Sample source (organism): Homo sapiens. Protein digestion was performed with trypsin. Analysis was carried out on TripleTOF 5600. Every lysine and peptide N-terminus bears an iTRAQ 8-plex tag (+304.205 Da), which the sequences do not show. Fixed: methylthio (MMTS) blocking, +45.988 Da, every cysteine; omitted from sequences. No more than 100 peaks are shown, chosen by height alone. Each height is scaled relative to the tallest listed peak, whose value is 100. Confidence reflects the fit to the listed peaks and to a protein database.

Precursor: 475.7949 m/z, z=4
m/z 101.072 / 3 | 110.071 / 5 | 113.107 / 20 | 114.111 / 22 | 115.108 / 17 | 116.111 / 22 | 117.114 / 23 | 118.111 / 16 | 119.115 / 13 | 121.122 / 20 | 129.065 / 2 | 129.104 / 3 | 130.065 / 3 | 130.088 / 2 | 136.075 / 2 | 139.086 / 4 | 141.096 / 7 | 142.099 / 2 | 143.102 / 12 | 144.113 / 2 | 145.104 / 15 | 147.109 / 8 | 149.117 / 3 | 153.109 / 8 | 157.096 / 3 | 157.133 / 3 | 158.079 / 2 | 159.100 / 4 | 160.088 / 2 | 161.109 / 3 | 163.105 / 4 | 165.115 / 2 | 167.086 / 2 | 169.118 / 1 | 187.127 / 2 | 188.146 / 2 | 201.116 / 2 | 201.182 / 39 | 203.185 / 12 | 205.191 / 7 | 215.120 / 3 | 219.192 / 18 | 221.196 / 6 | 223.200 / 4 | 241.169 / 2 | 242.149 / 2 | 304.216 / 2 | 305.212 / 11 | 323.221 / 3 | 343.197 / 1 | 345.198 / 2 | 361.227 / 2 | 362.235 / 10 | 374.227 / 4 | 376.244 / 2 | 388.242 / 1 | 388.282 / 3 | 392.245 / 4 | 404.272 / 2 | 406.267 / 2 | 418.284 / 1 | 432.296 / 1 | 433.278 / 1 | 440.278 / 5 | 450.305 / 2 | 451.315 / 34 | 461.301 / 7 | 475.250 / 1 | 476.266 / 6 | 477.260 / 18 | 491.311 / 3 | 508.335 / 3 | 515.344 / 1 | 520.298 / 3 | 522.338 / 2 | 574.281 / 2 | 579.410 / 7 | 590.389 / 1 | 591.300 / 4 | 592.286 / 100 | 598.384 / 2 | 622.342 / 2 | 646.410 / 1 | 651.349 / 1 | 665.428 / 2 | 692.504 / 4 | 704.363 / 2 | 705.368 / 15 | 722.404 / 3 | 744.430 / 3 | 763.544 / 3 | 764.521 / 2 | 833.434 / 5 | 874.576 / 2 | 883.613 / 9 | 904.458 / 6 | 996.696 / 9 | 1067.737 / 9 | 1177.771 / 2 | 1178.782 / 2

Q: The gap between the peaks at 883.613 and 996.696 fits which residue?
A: Spacing 113.083 -> leucine or isoleucine (L/I), residue mass 113.084.

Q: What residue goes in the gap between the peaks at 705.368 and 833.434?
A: Gap of 128.066 observed, consistent with residue mass 128.059 for glutamine (Q).

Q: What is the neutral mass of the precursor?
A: 1899.150 Da, obtained as 4 × (m/z − 1.00728).

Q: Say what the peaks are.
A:
y1 +K 451.315
y2 +K 883.613
y3 +I 996.696
y4 +A 1067.737
b1 +G 362.235
b3 +DD 592.286
b4 +L 705.368
b5 +Q 833.434
b6 +A 904.458
b3-H2O 574.281
cleaved tag 305.212
reporter ion 113.107
reporter ion 114.111
reporter ion 115.108
reporter ion 116.111
reporter ion 117.114
reporter ion 118.111
reporter ion 119.115
reporter ion 121.122

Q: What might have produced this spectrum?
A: GDDLQAIKK - 99%

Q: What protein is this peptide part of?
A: Heterogeneous nuclear ribonucleoproteins C1/C2 (HNRNPC, P07910), residues 190 to 198.